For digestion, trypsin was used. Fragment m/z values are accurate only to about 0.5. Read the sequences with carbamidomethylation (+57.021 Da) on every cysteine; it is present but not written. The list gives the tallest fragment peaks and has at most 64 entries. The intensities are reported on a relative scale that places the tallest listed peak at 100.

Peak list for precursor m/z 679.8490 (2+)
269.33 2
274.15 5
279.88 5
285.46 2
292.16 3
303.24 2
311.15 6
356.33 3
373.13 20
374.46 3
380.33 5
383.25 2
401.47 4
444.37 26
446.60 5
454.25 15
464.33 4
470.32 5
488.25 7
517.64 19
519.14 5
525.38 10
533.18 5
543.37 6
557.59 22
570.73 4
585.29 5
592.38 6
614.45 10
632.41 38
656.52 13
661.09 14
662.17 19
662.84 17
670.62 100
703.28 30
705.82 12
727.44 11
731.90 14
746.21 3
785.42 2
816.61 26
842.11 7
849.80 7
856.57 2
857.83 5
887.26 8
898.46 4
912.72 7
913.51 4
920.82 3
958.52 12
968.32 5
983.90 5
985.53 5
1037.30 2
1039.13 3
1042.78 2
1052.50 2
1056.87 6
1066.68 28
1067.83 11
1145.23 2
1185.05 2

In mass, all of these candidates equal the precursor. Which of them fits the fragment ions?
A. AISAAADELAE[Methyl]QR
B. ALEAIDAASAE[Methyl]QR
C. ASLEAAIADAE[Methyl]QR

Result: C, ASLEAAIADAE[Methyl]QR.

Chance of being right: 90%
Peak labels:
303.24 → y2 +QR
632.41 → y5 +DAE[Methyl]
703.28 → y6 +A
816.61 → y7 +I
887.26 → y8 +A
958.52 → y9 +A
543.37 → b6
656.52 → b7 +I
727.44 → b8 +A
614.45 → y5-H2O
383.25 → b4-H2O
454.25 → b5-H2O
525.38 → b6-H2O
373.13 → a4
444.37 → a5 or y8²⁺
670.62 → p-H2O²⁺